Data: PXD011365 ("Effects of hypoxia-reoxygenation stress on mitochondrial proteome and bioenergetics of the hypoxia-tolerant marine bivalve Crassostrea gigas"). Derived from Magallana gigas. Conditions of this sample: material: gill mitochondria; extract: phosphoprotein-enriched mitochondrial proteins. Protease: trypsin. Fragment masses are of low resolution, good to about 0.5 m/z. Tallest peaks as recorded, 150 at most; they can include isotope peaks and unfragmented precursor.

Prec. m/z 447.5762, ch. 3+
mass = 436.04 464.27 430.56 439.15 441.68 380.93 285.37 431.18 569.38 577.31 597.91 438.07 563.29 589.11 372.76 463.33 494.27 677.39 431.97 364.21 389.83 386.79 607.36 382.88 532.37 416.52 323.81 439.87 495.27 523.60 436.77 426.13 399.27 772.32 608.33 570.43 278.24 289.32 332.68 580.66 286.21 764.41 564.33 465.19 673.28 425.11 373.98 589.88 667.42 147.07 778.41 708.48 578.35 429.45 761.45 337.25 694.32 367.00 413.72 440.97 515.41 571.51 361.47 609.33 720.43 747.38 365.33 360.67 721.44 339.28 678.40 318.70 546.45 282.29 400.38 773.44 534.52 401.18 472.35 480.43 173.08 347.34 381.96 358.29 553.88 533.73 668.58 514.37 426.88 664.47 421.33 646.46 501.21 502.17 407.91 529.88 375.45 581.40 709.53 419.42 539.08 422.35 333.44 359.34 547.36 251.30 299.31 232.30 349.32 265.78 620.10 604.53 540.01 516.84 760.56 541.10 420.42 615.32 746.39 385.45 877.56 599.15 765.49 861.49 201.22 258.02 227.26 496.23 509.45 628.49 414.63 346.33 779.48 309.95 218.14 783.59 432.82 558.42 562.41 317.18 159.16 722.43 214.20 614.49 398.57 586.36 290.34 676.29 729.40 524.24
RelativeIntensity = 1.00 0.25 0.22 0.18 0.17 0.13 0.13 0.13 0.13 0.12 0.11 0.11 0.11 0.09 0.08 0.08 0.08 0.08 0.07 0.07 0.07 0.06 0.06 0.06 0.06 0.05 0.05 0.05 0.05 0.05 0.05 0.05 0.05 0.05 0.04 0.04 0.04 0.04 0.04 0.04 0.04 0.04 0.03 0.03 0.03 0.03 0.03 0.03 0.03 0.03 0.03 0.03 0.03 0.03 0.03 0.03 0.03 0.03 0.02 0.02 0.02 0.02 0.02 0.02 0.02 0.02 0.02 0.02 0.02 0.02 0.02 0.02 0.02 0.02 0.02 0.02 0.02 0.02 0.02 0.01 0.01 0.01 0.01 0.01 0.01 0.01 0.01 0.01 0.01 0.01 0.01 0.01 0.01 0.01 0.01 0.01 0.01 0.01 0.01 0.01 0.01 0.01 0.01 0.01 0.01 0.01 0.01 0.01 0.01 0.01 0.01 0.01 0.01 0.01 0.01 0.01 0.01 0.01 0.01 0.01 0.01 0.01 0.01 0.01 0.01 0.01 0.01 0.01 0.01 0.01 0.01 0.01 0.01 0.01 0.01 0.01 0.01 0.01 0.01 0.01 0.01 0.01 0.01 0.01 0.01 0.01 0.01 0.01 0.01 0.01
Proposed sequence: HLIVNSNVWMK, probability 99%
Modified residues: none; Calculated monoisotopic mass: 1339.7071 Da; Mass error: -0.2 ppm; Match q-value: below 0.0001; Observed mass: 1339.707 Da; Stretches of unproven order: H1-I3
Annotated peaks:
y3: 464.27
b8(2+): 439.15
precursor-18(3+): 441.68
b7-18(2+): 380.93
b5: 577.31
b10(2+): 597.91
y4: 563.29
b4: 463.33
y5: 677.39
b3: 364.21
b7(2+): 389.83
y6(2+): 382.88
b9(2+): 532.37
y2: 278.24
b5(2+): 289.32
b6(2+): 332.68
y6: 764.41
y4 13C: 564.33
y3 13C: 465.19
y1: 147.07
b7: 778.41
b5 13C: 578.35
b3 13C: 365.33
y5 13C: 678.40
y6 13C: 765.49
b7 13C: 779.48